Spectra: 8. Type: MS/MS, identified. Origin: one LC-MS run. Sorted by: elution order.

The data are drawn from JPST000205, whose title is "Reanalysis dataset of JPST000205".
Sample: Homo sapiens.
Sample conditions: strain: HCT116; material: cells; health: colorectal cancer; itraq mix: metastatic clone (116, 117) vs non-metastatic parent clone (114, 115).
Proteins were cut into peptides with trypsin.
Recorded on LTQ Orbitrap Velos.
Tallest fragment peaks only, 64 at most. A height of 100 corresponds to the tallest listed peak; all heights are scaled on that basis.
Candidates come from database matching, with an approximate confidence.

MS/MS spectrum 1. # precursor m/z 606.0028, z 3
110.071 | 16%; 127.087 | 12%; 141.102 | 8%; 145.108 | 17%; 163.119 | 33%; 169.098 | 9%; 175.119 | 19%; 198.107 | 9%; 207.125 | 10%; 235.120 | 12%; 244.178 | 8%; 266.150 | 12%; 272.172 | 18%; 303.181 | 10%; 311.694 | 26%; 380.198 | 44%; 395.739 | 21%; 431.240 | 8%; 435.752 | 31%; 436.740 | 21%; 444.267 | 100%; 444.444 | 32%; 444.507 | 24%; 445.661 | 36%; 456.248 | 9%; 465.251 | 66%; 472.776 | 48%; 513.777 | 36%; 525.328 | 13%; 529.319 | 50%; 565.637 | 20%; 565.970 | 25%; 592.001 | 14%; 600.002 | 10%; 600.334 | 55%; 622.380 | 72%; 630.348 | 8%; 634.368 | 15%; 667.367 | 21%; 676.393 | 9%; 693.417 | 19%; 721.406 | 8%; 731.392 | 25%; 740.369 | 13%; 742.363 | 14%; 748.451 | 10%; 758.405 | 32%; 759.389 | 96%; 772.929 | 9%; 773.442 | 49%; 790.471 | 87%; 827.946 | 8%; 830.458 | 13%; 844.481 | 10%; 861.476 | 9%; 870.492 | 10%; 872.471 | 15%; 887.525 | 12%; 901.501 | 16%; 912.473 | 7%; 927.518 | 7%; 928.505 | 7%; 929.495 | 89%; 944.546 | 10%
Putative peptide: (+144.10)-RGGGGTELGPPAPPRPR [high]
Theoretical neutral mass: 1814.9985 Da; Precursor mass error: -6.6 ppm; From protein: 7SK snRNA methylphosphate capping enzyme (MEPCE, Q7L2J0); Location: 117-133
Peak assignments: 141.102 int. PA-CO, 169.098 int. PA, 175.119 y1+, 266.150 int. PPA, 272.172 y2+, 303.181 y5-NH3++, 311.694 y5++, 380.198 b7++, 395.739 y7++, 435.752 y8-NH3++, 436.740 b8++, 444.267 y8++, 456.248 b9-H2O++, 465.251 b9++, 472.776 y9++, 513.777 b10++, 525.328 y4+, 529.319 y10++, 600.002 precursor-H2O+++, 600.334 precursor-NH3+++, 622.380 y5+, 630.348 b6+, 676.393 y6-NH3+, 693.417 y6+, 731.392 a7+, 742.363 b7-NH3+, 758.405 y16++, 759.389 b7+, 772.929 b15++, 773.442 y7-NH3+, 790.471 y7+, 844.481 a8+, 870.492 y8-NH3+, 872.471 b8+, 887.525 y8+, 901.501 a9+, 912.473 b9-NH3+, 927.518 y9-NH3+, 929.495 b9+, 944.546 y9+

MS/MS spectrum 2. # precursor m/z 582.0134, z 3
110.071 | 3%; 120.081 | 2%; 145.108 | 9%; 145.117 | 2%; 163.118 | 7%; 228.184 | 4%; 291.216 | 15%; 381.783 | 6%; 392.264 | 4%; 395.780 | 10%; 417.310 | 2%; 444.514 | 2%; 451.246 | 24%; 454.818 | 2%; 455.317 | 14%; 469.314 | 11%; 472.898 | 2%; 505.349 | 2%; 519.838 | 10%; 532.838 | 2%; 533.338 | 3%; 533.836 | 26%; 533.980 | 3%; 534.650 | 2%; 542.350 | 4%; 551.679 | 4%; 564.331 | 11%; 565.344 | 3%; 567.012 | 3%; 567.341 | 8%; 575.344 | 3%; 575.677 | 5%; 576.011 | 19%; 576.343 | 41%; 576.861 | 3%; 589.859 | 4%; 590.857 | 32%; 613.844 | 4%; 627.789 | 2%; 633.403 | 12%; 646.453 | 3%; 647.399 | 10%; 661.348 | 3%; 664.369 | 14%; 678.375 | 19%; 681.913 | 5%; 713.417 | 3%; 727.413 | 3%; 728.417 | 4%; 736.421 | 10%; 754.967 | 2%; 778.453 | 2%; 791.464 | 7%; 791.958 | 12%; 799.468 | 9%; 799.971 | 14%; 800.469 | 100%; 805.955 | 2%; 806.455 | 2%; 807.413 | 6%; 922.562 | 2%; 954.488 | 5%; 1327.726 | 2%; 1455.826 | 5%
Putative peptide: (+144.10)-K(+144.10)TK(+144.10)FENLC(+57.02)K(+144.10) [very high]
Theoretical neutral mass: 1743.0200 Da; Precursor mass error: -1.0 ppm
Peak assignments: 120.081 imm(F), 145.108 cleaved tag, 291.216 y1+, 395.780 b3++, 417.310 b1+, 451.246 y2+, 469.314 b4++, 533.836 b5++, 564.331 y3+, 576.011 precursor-H2O+++, 576.343 precursor-NH3+++, 590.857 b6++, 613.844 y7++, 647.399 b7++, 661.348 y4-NH3+, 664.369 y8++, 678.375 y4+, 727.413 b8++, 807.413 y5+, 954.488 y6+, 1327.726 y8+

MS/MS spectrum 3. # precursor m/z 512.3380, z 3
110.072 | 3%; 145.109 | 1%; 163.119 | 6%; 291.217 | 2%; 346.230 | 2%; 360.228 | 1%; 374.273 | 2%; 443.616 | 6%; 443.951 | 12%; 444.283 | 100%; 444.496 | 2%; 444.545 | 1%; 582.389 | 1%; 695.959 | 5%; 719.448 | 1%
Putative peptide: (+144.10)-K(+144.10)LEELK(+144.10)AK(+144.10) [high]
Theoretical neutral mass: 1533.9941 Da; Precursor mass error: -1.3 ppm
Peak assignments: 145.109 cleaved tag, 291.217 y1+, 374.273 y4++

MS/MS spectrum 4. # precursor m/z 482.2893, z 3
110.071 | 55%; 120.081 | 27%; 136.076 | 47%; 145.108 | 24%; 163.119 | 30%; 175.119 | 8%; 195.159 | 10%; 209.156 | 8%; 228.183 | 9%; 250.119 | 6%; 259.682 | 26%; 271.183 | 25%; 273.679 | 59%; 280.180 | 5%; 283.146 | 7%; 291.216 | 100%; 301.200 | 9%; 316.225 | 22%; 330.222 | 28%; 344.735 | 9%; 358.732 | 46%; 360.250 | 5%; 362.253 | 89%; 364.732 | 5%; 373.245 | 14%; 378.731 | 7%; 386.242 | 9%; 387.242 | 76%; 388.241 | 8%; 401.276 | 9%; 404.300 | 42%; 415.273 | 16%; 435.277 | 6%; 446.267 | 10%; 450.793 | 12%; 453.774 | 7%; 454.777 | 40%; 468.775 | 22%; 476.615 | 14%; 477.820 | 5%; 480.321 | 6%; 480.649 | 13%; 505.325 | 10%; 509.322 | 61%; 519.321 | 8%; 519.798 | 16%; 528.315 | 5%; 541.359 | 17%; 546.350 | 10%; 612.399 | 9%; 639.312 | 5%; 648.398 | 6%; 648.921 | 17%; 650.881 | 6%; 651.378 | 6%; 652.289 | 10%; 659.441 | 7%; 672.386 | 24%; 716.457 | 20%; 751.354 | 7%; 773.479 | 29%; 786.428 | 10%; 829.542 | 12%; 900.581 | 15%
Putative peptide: (+144.10)-K(+144.10)ELNYFAK(+144.10) [very high]
Theoretical neutral mass: 1443.8451 Da; Precursor mass error: +0.7 ppm; From protein: Phosphoglycerate kinase 1 (PGK1, P00558); Location: 192-199
Peak assignments: 120.081 imm(F), 136.076 imm(Y), 209.156 b1++, 273.679 b2++, 291.216 y1+, 330.222 b3++, 362.253 y2+, 378.731 b4-NH3++, 387.242 b4++, 468.775 b5++, 476.615 precursor-NH3+++, 509.322 y3+, 546.350 b2+, 659.441 b3+, 672.386 y4+, 773.479 b4+, 786.428 y5+

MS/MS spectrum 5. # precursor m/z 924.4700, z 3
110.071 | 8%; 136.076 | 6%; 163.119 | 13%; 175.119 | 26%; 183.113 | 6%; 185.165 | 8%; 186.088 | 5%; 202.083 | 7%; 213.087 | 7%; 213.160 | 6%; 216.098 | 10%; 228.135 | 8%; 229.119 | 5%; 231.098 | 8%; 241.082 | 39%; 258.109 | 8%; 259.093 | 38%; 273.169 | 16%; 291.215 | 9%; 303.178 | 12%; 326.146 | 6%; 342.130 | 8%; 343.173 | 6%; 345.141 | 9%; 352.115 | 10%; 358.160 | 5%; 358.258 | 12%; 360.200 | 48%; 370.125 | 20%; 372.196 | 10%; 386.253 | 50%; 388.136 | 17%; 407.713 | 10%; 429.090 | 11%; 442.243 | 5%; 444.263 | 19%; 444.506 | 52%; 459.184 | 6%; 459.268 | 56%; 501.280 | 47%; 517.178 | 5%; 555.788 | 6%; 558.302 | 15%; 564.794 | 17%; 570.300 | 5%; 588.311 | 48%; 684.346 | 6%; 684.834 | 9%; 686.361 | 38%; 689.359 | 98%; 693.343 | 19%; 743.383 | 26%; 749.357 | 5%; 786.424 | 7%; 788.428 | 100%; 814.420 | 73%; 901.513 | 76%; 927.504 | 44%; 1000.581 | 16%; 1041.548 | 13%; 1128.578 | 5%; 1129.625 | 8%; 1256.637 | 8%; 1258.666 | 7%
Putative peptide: (+144.10)-GALNGQGALNSQEEEEVIVTEVGQR [very high]
Theoretical neutral mass: 2770.3855 Da; Precursor mass error: +1.0 ppm; From protein: A-kinase anchor protein 12 (AKAP12, Q02952); Location: 86-110
Peak assignments: 175.119 y1+, 185.165 int. VI-CO, 186.088 int. GQ, 202.083 int. NS, 213.087 int. TE-H2O, 213.160 int. VI, 216.098 int. SQ, 228.135 int. LN, 229.119 int. EV, 231.098 int. TE, 241.082 int. EE-H2O, 258.109 int. QE, 259.093 int. EE, 273.169 b2+, 303.178 y2+, 343.173 y3-NH3+, 345.141 int. SQE, 358.160 int. EEV, 358.258 a3+, 360.200 y3+, 370.125 int. EEE-H2O, 386.253 b3+, 388.136 int. EEE, 442.243 y4-NH3+, 459.184 int. NSQE, 459.268 y4+, 517.178 int. EEEE, 570.300 y5-H2O+, 588.311 y5+, 689.359 y6+, 788.428 y7+, 901.513 y8+, 1000.581 y9+, 1129.625 y10+, 1258.666 y11+

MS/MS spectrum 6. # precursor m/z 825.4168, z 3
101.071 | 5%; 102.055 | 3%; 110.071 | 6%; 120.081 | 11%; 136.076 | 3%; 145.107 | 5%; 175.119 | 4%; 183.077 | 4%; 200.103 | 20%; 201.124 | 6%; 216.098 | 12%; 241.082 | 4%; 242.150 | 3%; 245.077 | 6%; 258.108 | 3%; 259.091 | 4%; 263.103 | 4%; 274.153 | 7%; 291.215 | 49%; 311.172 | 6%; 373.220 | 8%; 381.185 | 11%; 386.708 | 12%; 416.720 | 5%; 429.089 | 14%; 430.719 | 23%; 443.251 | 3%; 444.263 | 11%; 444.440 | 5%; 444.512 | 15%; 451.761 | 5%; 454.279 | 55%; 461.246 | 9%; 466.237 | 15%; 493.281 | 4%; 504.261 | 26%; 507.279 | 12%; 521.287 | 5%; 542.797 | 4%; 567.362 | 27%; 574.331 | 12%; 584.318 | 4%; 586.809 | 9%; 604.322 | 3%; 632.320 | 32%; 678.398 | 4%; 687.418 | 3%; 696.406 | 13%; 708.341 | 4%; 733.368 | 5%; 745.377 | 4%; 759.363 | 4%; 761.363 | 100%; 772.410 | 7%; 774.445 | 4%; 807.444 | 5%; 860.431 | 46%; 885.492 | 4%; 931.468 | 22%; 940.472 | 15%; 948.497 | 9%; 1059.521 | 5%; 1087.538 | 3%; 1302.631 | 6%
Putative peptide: (+144.10)-EVMQEVAQLSQFDEELYK(+144.10) [very high]
Theoretical neutral mass: 2473.2290 Da; Precursor mass error: -0.2 ppm; From protein: Serine--tRNA ligase, cytoplasmic (SARS1, P49591); Location: 232-249
Peak assignments: 101.071 imm(Q), 102.055 imm(E), 120.081 imm(F), 136.076 imm(Y), 200.103 int. AQ, 201.124 int. LS, 216.098 int. SQ, 241.082 int. EE-H2O, 242.150 int. QL, 245.077 int. DE, 258.108 int. QE, 259.091 int. EE, 263.103 int. FD, 274.153 b1+, 291.215 y1+, 373.220 b2+, 454.279 y2+, 504.261 b3+, 567.362 y3+, 604.322 a4+, 632.320 b4+, 678.398 y4-H2O+, 696.406 y4+, 733.368 a5+, 761.363 b5+, 807.444 y5-H2O+, 860.431 b6+, 931.468 b7+, 940.472 y6+, 1059.521 b8+, 1087.538 y7+, 1302.631 y9+

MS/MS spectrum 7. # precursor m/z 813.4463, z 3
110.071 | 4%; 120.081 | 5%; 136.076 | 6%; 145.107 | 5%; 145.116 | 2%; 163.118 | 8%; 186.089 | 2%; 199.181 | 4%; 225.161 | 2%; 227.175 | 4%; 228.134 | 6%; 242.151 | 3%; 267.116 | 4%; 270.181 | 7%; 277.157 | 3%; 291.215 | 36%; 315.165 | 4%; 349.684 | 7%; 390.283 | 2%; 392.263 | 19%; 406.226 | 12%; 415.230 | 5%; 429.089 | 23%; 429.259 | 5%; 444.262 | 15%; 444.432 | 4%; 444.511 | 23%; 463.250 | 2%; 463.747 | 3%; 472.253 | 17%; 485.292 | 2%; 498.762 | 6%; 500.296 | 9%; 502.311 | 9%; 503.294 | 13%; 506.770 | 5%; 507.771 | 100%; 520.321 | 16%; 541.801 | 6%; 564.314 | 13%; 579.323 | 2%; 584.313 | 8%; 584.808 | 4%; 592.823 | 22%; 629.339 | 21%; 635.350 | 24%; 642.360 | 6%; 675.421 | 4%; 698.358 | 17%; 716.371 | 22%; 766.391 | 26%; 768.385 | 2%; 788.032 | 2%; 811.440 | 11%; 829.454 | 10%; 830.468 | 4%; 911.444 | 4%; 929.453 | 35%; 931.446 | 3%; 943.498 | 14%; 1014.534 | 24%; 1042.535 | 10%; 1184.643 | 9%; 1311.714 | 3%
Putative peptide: (+144.10)-VANAESLNAIGVLIYMDQTK(+144.10) [very high]
Theoretical neutral mass: 2437.3130 Da; Precursor mass error: +1.7 ppm; From protein: Transferrin receptor protein 1 (TFRC, P02786); Location: 268-287
Peak assignments: 136.076 imm(Y), 186.089 int. AN, 199.181 int. LI-CO, 227.175 int. LI, 228.134 int. LN, 242.151 int. AIG, 270.181 int. IGV, 277.157 int. IY, 291.215 y1+, 315.165 int. SLN, 392.263 y2+, 429.259 b3+, 500.296 b4+, 502.311 y3-H2O+, 503.294 y3-NH3+, 520.321 y3+, 629.339 b5+, 635.350 y4+, 698.358 b6-H2O+, 716.371 b6+, 766.391 y5+, 811.440 b7-H2O+, 829.454 b7+, 911.444 y6-H2O+, 929.453 y6+, 943.498 b8+, 1014.534 b9+, 1042.535 y7+, 1184.643 b11+, 1311.714 y10+

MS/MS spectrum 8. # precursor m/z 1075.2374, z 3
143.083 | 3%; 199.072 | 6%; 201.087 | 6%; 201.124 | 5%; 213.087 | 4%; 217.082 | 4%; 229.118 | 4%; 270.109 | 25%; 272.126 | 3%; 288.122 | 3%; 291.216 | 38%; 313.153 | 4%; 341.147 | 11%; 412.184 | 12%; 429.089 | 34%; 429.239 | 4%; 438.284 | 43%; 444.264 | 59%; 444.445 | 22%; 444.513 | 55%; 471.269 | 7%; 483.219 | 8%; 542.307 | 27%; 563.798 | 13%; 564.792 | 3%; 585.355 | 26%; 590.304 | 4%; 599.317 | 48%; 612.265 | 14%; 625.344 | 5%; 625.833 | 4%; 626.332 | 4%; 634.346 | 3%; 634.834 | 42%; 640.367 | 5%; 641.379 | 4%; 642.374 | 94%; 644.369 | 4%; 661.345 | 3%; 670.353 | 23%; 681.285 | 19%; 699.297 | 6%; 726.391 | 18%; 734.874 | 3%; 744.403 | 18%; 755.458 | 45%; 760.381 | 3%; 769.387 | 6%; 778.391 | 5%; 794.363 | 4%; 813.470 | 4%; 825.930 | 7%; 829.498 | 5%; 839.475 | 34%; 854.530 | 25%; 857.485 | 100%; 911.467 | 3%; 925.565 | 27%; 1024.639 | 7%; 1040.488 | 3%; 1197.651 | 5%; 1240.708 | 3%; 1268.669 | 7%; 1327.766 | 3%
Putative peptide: (+144.10)-TGPAATTLPDGAAAESLVESSEVAVIGFFK(+144.10) [high]
Theoretical neutral mass: 3222.6904 Da; Precursor mass error: +0.0 ppm; From protein: Protein disulfide-isomerase (P4HB, P07237); Location: 133-162
Peak assignments: 143.083 int. AA, 199.072 int. ES-H2O, 201.087 int. AE, 201.124 int. SL, 213.087 int. PD, 217.082 int. ES, 229.118 int. VE, 270.109 int. PDG, 272.126 int. AAE, 291.216 y1+, 341.147 int. PDGA, 412.184 int. PDGAA, 429.239 int. ESLV, 438.284 y2+, 471.269 b4+, 483.219 int. PDGAAA, 542.307 b5+, 585.355 y3+, 625.344 b6-H2O+, 642.374 y4+, 726.391 b7-H2O+, 744.403 b7+, 755.458 y5+, 839.475 b8-H2O+, 854.530 y6+, 857.485 b8+, 925.565 y7+, 1024.639 y8+, 1240.708 y10+, 1268.669 b13+